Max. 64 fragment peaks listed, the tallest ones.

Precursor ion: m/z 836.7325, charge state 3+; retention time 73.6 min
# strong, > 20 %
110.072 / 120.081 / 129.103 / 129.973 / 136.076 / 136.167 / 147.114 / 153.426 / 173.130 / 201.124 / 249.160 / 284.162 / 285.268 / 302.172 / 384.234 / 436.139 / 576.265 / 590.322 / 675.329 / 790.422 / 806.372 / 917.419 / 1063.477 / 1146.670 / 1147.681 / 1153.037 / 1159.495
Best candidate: SITVAGSSGLSENEIEQMVNDAEK [90%]
Modifications: none | Calculated monoisotopic mass: 2507.1697 Da | Explained intensity: 49% | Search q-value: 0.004 | Protein's organism: Saccharomyces cerevisiae | Precursor neutral mass: 2507.176 Da
Ion assignments:
173.130 a2
201.124 b2
129.103 y1-H2O
1063.477 y9
147.114 y1
302.172 b3
806.372 y7
675.329 y6
284.162 b3-H2O
576.265 y5
917.419 y8-NH3

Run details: The specimen is from Saccharomyces cerevisiae. Experimental condition: material: mitochondria; genotype: wild type; method: Orbitrap Exploris 480, DDA positive mode. The enzyme used for digestion was trypsin. Which fragmentation method? HCD.